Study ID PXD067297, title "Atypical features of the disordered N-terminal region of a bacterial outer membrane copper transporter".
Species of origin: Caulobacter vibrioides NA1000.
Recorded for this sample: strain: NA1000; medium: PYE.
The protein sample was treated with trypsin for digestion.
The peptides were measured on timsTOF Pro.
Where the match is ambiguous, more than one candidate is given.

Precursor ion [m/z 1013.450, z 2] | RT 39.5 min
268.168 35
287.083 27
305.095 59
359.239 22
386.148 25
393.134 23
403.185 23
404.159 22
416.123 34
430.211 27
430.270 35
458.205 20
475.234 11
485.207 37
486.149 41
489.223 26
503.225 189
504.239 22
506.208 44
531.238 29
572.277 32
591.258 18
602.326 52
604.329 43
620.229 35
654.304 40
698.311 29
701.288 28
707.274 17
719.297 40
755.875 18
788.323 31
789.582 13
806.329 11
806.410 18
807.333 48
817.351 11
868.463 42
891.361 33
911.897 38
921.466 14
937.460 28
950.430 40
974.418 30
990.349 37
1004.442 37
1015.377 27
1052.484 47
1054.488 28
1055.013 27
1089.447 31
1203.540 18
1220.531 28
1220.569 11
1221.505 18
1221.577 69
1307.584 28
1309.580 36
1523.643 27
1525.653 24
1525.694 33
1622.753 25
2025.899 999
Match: GC(+57.02)SVVSESPADMGFGDAAIR (0.99)
Modified residues: carbamidomethylation on C2; Bond coverage: 11 of 19; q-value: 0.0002; From protein: TonB1 protein (tonB1, A0A0H3C912); Residues: 192-211; Cleavage: one end was not made by the enzyme; Order not shown by the fragments: G1-S3, S6-E7, P9-A10, G13-F14, G15-D16, A18-R20
Peak identities:
  287.083 b(3)-H2O
  305.095 b(3)
  359.239 y(3)
  386.148 b(4)-H2O
  404.159 b(4)
  430.270 y(4)
  475.234 a(5)
  503.225 b(5)
  602.326 y(6)
  654.304 y(13)++
  701.288 b(7)-H2O
  719.297 b(7)
  788.323 b(8)-H2O
  806.329 b(8)
  806.410 y(8)
  937.460 y(9)
  974.418 b(10)
  1004.442 parent-H2O++
  1052.484 y(10)
  1089.447 b(11)
  1203.540 y(12)-NH3
  1220.569 y(12)
  1307.584 y(13)
  1622.753 y(16)
  2025.899 parent